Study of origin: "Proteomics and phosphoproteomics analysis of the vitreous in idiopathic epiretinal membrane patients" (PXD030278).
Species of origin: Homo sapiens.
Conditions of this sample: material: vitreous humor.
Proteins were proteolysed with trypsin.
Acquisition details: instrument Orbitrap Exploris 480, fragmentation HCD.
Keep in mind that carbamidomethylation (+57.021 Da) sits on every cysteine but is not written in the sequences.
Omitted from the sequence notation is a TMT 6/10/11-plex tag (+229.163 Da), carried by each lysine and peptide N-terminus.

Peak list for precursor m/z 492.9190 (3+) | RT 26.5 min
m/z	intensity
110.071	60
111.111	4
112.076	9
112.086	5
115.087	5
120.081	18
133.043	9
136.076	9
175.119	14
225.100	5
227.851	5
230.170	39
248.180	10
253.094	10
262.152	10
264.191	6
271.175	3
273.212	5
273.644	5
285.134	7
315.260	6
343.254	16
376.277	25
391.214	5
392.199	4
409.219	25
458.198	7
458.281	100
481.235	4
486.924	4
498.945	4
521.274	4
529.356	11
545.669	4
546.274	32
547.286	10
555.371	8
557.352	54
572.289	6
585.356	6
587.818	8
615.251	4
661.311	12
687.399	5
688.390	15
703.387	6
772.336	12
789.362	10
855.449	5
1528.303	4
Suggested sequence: LDVMQDHFSR
Certainty: very strong
Lower-ranked matches: none in contention
Chemical formula: C61[13C]4H102N17[15N]O19S
Calculated mass: 1475.7394 Da
Precursor mass error: -2.9 ppm
From protein: Clusterin (CLU, P10909)
Residues: 173-182
Species: Homo sapiens
Observed mass: 1475.735 Da
Peak assignments: 110.071 = imm. H; 112.086 = imm. R-NH3; 120.081 = imm. F; 175.119 = y1; 225.100 = int DH-CO; 230.170 = cleaved tag; 253.094 = int DH; 262.152 = y2; 273.644 = y4++; 285.134 = int HF; 315.260 = a1; 343.254 = b1; 409.219 = y3; 458.281 = b2; 529.356 = a3; 546.274 = y4; 557.352 = b3; 661.311 = y5; 688.390 = b4; 772.336 = y6-NH3; 789.362 = y6